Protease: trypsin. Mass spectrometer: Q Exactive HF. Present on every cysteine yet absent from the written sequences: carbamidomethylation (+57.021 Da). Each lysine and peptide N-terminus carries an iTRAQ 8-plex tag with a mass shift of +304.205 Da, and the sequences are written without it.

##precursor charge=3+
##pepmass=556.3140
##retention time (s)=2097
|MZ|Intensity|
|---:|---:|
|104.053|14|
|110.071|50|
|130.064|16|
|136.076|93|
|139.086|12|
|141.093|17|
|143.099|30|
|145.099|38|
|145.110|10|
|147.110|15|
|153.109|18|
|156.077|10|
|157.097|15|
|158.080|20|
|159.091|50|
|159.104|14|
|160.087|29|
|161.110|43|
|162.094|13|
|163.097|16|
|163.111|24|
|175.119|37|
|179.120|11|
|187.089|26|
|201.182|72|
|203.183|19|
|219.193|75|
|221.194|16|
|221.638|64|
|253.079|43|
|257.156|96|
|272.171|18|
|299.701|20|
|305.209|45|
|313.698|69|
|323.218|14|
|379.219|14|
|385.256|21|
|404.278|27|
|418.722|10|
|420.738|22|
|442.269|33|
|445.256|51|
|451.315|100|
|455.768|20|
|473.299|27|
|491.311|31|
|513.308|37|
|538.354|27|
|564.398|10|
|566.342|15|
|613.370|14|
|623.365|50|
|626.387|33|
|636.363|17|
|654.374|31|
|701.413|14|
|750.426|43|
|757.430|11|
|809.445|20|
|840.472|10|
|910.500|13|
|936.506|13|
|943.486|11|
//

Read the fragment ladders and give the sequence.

The precursor sits at m/z 556.3140 with charge 3+, so the neutral mass is 1665.920 Da.

From the C-terminus, the y series, with water plus one proton (19.018) as its origin:
y1 451.315: +432.297 = K(+304.21)
y2 566.342: +115.027 = D
y3 623.365: +57.023 = G
y4 809.445: +186.080 = W
MH+ minus the last y ion: 857.48 = a gap, left open

The b ions, taken from the N-terminus, build up from a proton (1.007):
b1 442.269: +441.262 = H with the terminal +304.21
b2 513.308: +71.039 = A
b3 626.387: +113.079 = L/I
b4 757.430: +131.043 = M

Given the precursor mass, the b ion at 757.430 and the y ion at 809.445 break bonds that are 101.06 apart: T

The matched peptide is HALMTWGDK, calculated mass 1665.912 Da. The steps do not tell L from I, so the letters chosen there are not shown by the ladders.

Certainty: 99%
Marked peaks:
104.053 → M immonium
110.071 → H immonium
159.091 → W immonium
221.638 → b1++
257.156 → b2++
305.209 → intact tag
313.698 → b3++
379.219 → b4++
420.738 → b5-H2O++
442.269 → b1+
451.315 → y1+
513.308 → b2+
566.342 → y2+
623.365 → y3+
626.387 → b3+
757.430 → b4+
809.445 → y4+
840.472 → b5-H2O+